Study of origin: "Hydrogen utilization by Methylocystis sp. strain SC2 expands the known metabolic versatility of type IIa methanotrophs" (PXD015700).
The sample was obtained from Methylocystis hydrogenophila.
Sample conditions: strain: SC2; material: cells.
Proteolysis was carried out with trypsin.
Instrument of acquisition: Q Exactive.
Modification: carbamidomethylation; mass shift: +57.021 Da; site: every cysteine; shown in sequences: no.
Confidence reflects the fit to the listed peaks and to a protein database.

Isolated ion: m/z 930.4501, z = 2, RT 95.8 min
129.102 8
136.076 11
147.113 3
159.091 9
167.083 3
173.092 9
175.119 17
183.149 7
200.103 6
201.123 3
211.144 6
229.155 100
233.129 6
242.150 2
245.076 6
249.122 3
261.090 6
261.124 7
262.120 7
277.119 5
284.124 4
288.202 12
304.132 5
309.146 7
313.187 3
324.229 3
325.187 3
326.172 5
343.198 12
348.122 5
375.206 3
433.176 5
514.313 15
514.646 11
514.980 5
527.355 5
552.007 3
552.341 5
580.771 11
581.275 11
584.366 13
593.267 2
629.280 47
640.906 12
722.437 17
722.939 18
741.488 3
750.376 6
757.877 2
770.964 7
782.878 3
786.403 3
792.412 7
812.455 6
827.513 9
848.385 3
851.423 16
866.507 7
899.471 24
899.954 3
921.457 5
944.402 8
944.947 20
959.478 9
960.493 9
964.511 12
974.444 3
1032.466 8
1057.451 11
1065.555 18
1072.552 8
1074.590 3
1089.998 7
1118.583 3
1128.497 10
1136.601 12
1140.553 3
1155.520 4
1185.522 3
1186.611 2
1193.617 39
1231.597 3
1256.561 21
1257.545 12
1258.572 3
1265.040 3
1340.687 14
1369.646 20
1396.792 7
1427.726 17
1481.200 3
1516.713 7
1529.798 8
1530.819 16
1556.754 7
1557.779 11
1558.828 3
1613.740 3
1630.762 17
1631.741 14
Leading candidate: TAMESFGATLTFEELGR
Confidence: strong
Mods: none; Molecular formula: C81H126N20O28S; Precursor mass error: +4.6 ppm; Cleavages seen: 11 of 16; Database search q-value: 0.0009
Explained peaks: b2 (173.092), y1 (175.119), b3 (304.132), b4 (433.176), y6 (750.376), y7 (851.423), y8 (964.511), y9 (1065.555), y10-H2O (1118.583), y10 (1136.601), y11 (1193.617), y12 (1340.687), y13 (1427.726), y14 (1556.754)